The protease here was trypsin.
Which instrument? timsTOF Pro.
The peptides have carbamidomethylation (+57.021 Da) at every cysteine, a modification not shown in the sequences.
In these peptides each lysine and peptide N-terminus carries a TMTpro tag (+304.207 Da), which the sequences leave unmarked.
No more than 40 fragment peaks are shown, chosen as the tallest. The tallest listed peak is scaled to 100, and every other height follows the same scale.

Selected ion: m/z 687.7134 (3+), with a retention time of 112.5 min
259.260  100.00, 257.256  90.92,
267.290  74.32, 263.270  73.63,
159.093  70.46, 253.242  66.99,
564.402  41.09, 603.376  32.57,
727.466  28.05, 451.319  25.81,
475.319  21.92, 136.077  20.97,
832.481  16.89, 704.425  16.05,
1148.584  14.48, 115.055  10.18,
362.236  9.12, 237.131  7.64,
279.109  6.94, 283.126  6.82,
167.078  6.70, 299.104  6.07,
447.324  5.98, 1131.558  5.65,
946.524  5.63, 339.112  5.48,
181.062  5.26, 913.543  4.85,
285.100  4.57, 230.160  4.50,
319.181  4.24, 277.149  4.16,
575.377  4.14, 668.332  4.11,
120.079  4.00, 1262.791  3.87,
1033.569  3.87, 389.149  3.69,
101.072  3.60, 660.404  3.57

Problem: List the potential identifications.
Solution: GLQTQNSDWYLK
Probability: 99%

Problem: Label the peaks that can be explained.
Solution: 451.319 y1, 564.402 y2, 727.466 y3, 913.543 y4, 362.236 b1, 475.319 b2, 603.376 b3, 704.425 b4, 832.481 b5, 946.524 b6, 1148.584 b8, 1131.558 b8-NH3, 447.324 a2, 575.377 a3, 101.072 Q immonium, 136.077 Y immonium, 159.093 W immonium

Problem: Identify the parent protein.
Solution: Ras GTPase-activating-like protein IQGAP1 (I79_022378, G3IF62), residues 337 to 348 (not unique: other genes encoding it, 1).

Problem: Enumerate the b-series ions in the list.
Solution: b1, b2, b3, b4, b5, b6 and b8.

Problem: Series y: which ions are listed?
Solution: y1, y2, y3 and y4.

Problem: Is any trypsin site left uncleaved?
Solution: There are none.